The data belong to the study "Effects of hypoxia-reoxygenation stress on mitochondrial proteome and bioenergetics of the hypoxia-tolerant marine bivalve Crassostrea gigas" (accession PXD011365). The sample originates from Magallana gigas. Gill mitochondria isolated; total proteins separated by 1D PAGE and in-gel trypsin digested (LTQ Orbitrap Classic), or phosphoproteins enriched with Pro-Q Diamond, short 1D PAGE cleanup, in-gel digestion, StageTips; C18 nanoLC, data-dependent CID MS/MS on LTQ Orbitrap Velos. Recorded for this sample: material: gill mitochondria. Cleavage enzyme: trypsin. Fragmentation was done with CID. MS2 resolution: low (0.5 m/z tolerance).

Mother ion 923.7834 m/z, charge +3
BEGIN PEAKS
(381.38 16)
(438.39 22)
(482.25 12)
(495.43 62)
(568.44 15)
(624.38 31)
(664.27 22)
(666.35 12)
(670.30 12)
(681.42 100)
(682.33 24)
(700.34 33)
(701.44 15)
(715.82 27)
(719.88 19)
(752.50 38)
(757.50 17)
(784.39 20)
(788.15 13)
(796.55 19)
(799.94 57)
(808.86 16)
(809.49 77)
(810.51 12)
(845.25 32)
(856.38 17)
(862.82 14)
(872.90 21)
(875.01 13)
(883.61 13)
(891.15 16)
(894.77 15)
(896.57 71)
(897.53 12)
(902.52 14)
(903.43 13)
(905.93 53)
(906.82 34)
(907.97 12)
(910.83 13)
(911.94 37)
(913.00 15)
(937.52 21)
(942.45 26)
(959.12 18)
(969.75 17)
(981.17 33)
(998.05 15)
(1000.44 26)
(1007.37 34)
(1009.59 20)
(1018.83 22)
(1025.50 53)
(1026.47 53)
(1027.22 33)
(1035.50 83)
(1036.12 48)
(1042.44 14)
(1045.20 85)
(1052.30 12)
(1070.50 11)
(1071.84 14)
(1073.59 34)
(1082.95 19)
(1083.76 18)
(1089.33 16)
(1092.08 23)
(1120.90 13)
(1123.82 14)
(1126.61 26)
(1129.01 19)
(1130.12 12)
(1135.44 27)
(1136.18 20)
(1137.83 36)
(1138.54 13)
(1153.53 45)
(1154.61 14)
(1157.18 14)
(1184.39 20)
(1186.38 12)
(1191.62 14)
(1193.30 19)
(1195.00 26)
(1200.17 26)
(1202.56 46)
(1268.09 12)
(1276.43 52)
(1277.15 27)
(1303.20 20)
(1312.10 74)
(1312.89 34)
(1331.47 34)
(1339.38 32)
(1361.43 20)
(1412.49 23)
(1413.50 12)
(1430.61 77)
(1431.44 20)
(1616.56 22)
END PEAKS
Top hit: EQIESLGGQFLEVSVQESGAGEGGYAK [99%]
Calculated mass: 2768.3141 Da
Precursor mass error: +5.2 ppm
Matched intensity: 53%
Bond coverage: 20 of 26
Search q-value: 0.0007
Source protein: NAD(P) transhydrogenase, mitochondrial (CGI_10012611, K1QU53)
Protein positions: 454-480
Species: Magallana gigas
Measured neutral mass: 2768.328 Da
Residues whose order the peaks leave open: E1-I3, E4-S5, G8-Q9, F10-L11, S14-V15
Ions assigned:
381.38	y3
438.39	y4
495.43	y5
624.38	y6
681.42	y7
752.50	y8
809.49	y9
896.57	y10
1025.50	y11
1153.53	y12
670.30	y14^2
719.88	y15^2
784.39	y16^2
1007.37	y20^2
1035.50	y21^2
1092.08	y22^2
1200.17	y24^2
700.34	b6
757.50	b7
942.45	b9
1202.56	b11
1430.61	b13
937.52	b17^2
981.17	b18^2
1009.59	b19^2
1045.20	b20^2
1073.59	b21^2
1276.43	b25^2
1312.10	b26^2
482.25	b4-H2O
796.55	b8-H2O
799.94	b15-H2O^2
682.33	y7 iso1
701.44	b6 iso1
810.51	y9 iso1
897.53	y10 iso1
1154.61	y12 iso1
1431.44	b13 iso1